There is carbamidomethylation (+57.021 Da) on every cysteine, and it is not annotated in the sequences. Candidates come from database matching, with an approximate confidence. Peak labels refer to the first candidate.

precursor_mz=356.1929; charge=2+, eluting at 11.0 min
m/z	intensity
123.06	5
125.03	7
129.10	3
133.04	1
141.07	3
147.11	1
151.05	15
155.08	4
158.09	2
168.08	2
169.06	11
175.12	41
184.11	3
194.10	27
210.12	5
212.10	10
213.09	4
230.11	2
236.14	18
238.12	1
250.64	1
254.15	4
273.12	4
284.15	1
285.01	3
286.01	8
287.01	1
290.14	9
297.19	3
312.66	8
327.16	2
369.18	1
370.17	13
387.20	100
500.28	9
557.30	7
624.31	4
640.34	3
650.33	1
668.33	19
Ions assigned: y1 = 175.12, y2 = 290.14, y3 = 387.20, y4 = 500.28, y4++ = 250.64, y5 = 557.30, y6 = 640.34, b2 = 155.08, b3 = 212.10, y1-NH3 = 158.09, y2-NH3 = 273.12, y3-H2O = 369.18, y3-NH3 = 370.17, a3 = 184.11, int(T(-18.01)G-H2O) = 123.06, int(T(-18.01)G) = 141.07, int(PD) = 213.09, int(T(-18.01)GI-H2O) = 236.14, int(T(-18.01)GI) = 254.15
Candidates:
#1 AT(-18.01)GIPDR, probable, 90%
Theoretical neutral mass: 710.3711 Da
Bonds covered: 6 of 6
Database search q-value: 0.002
Precursor neutral mass: 710.371 Da

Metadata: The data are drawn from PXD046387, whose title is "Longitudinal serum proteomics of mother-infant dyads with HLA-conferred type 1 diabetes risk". Species of origin: Homo sapiens. Serum diluted in 8 M urea, reduced (DTT), alkylated (IAA), trypsin digested, SepPak desalted; 500 ng on EASY-nLC 1200 with 40 cm C18 column, Q Exactive HF, data-dependent top-15 HCD. The sample: material: serum; clinical group: HLA-conferred type 1 diabetes risk; time: time of delivery. Cleavage enzyme: trypsin. Data were collected with HCD fragmentation on Q Exactive HF.